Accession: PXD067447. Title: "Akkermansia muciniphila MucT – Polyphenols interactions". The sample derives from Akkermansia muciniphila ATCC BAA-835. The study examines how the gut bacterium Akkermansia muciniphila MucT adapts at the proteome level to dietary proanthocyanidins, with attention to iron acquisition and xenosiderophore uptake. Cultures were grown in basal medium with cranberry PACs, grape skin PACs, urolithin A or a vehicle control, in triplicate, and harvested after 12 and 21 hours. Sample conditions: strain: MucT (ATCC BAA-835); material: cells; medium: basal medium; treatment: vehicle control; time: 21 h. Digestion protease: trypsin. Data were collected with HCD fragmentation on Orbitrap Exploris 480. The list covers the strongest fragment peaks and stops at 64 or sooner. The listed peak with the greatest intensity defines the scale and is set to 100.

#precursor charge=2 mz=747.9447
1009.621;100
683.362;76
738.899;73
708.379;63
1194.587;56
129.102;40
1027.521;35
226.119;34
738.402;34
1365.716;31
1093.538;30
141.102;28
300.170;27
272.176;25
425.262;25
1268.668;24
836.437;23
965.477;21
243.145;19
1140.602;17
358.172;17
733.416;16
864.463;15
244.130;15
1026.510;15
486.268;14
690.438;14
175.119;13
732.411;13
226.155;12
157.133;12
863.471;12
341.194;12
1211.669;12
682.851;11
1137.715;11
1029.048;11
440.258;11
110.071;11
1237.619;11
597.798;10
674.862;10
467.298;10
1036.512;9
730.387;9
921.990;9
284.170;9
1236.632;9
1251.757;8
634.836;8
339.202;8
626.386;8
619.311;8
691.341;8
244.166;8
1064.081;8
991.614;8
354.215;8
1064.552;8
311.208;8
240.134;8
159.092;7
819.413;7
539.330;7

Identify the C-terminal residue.
Residue: lysine (K).

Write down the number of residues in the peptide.
Residues: 13.

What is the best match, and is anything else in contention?
DKNKPFLLVVGHK
Match confidence: 0.99

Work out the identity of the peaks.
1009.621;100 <y9>
683.362;76 <n/a>
738.899;73 <n/a>
708.379;63 <n/a>
1194.587;56 <n/a>
129.102;40 <y1-H2O>
1027.521;35 <n/a>
226.119;34 <b2-H2O>
738.402;34 <n/a>
1365.716;31 <n/a>
1093.538;30 <n/a>
141.102;28 <n/a>
300.170;27 <n/a>
272.176;25 <n/a>
425.262;25 <n/a>
1268.668;24 <n/a>
836.437;23 <n/a>
965.477;21 <n/a>
243.145;19 <n/a>
1140.602;17 <n/a>
358.172;17 <b3>
733.416;16 <n/a>
864.463;15 <n/a>
244.130;15 <b2>
1026.510;15 <n/a>
486.268;14 <b4>
690.438;14 <n/a>
175.119;13 <n/a>
732.411;13 <n/a>
226.155;12 <n/a>
157.133;12 <n/a>
863.471;12 <n/a>
341.194;12 <y3>
1211.669;12 <n/a>
682.851;11 <n/a>
1137.715;11 <y10>
1029.048;11 <n/a>
440.258;11 <y4>
110.071;11 <Imm-H>
1237.619;11 <n/a>
597.798;10 <n/a>
674.862;10 <n/a>
467.298;10 <n/a>
1036.512;9 <n/a>
730.387;9 <b6>
921.990;9 <n/a>
284.170;9 <y2>
1236.632;9 <n/a>
1251.757;8 <y11>
634.836;8 <n/a>
339.202;8 <n/a>
626.386;8 <y11++>
619.311;8 <n/a>
691.341;8 <n/a>
244.166;8 <n/a>
1064.081;8 <n/a>
991.614;8 <n/a>
354.215;8 <n/a>
1064.552;8 <n/a>
311.208;8 <n/a>
240.134;8 <n/a>
159.092;7 <n/a>
819.413;7 <n/a>
539.330;7 <y5>
Likely co-fragmented peptide: LWTGAEQPADHLR [z=2] - 175.119: y1; 300.170: b2; 425.262: y3; 708.379: y6; 836.437: y7; 965.477: y8; 1036.512: y9; 1093.538: y10; 1194.587: y11